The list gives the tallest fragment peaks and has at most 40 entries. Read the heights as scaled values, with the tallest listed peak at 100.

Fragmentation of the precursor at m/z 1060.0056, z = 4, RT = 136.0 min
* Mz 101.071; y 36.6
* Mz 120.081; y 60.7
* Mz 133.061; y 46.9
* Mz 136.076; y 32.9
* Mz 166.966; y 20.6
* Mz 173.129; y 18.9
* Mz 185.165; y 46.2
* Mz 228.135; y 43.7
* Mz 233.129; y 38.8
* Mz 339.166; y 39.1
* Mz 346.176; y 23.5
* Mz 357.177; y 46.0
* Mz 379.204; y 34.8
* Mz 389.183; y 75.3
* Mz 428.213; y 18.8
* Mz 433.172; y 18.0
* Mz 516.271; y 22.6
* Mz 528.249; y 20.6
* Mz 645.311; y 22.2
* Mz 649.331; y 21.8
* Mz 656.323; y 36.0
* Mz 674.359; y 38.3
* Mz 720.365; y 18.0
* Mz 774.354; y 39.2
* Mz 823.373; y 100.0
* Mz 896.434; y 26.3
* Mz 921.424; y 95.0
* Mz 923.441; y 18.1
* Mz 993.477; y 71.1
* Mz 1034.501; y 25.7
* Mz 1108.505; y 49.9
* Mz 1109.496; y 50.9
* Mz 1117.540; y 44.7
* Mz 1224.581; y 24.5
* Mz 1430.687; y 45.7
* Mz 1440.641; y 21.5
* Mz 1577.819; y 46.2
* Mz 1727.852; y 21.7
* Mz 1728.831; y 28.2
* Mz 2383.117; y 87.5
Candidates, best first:
1. TPFITNPGYDTGN(deam)GIQLPGTSGQQPSLGQQM(ox)IFEEHGFR - 25%
2. TPFITNPGYDTGNGIQLPGTSGQ(deam)QPSLGQQM(ox)IFEEHGFR - 10%
3. TPFITNPGYDTGNGIQLPGTSGQQ(deam)PSLGQQM(ox)IFEEHGFR - 10%
4. TPFITNPGYDTGNGIQLPGTSGQQPSLGQQM(ox)IFEEHGFR at M+1 - 5%
Deamidation and a 13C precursor both add about 1 Da.
Neutral mass: 4235.993 Da
Marked peaks, assuming the first: y3 379.20 | y4 516.27 | y5 645.31 | y6 774.35 | y7 921.42 | y8 1034.50 | y15++ 896.43 | b3 346.18 | b6 674.36 | y9-CH4SO 1117.54 | y12-CH4SO 1430.69 | y15-CH4SO 1727.85 | int(QM(ox)I) 389.18 | int(PGYD) 433.17 | immonium Q 101.07 | immonium F 120.08 | immonium Y 136.08

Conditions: enzyme=trypsin. What were the spectra measured on? Q Exactive HF.